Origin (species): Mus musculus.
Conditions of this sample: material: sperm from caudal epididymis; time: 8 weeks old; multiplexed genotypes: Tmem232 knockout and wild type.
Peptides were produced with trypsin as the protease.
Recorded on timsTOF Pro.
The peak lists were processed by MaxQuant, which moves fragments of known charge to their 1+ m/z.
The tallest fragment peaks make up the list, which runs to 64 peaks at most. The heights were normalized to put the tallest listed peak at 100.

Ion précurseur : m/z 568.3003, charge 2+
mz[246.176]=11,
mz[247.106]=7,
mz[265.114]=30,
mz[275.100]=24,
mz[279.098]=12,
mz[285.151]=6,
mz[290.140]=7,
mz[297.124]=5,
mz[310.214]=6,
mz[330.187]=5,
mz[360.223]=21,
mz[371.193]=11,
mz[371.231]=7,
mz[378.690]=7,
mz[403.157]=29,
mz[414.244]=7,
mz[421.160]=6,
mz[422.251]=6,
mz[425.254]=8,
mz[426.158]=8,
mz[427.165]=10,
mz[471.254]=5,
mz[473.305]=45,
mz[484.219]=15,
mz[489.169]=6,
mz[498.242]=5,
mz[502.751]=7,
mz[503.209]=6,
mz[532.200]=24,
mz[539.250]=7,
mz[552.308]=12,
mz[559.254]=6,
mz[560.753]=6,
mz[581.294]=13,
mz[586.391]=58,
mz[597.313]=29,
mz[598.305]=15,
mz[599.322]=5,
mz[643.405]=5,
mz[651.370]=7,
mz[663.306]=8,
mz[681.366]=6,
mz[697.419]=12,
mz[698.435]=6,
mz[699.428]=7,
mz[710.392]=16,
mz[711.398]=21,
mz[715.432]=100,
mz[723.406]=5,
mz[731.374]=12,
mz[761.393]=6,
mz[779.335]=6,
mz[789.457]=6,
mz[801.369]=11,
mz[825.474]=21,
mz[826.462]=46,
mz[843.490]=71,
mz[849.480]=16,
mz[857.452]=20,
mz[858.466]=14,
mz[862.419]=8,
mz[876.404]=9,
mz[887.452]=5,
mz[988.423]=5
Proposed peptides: {"EYQELLNVK": "99%"}
Modified residues: none
Elemental formula: C51H82N12O17
Calculated mass: 1134.5921 Da
Error: -5.3 ppm
Cleavages seen: 5 of 8
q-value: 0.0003
Protein: Peripherin (Prph, P15331)
Position in protein: 382-390
Organism: Mus musculus
Neutral mass: 1134.586 Da
Order not fixed by the main ion series: E1-Y2, N7-K9
Labelled peaks: 360.22 [y3], 473.31 [y4], 586.39 [y5], 715.43 [y6], 843.49 [y7], 422.25 [y7 2+], 697.42 [y6-H2O], 825.47 [y7-H2O], 826.46 [y7-NH3], 275.10 [b2-H2O], 403.16 [b3-H2O], 532.20 [b4-H2O], 265.11 [a2], 371.19 [internal-QEL]